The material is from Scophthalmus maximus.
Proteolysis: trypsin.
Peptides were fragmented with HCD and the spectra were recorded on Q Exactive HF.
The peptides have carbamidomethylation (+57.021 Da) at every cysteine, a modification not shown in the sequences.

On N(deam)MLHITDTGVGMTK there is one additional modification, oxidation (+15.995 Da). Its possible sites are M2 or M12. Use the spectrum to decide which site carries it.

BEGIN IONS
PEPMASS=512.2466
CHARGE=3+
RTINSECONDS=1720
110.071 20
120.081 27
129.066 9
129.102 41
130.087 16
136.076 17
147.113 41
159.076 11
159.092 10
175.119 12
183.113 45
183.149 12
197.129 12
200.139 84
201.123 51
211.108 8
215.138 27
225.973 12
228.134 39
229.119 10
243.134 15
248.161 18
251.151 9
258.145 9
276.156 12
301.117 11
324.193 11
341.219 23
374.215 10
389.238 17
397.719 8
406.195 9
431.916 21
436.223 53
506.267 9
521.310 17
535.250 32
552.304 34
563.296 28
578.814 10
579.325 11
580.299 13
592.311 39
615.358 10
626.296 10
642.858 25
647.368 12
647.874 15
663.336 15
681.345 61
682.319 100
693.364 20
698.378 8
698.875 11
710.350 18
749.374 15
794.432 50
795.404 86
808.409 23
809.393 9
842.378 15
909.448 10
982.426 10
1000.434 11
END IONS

There is a fit between y4 at 436.223, y6 at 592.311 and y7 at 693.364 and M2, and none between y4 at 436.223, y6 at 592.311 and y7 at 693.364 and M12. The modification is placed on M2, which gives N(deam)M(ox)LHITDTGVGMTK.

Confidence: firm
Interpreted peaks:
147.113 y1 +K
248.161 y2 +T
436.223 y4 +GM
592.311 y6 +GV
693.364 y7 +T
909.448 y9 +TD
580.299 y11 2+ +HI
710.350 y13 2+ +M(ox)L
626.296 b5
842.378 b7 +TD
1000.434 b9 +TG
129.102 y1-H2O
130.087 y1-NH3
982.426 b9-H2O
258.145 int TGV
110.071 imm H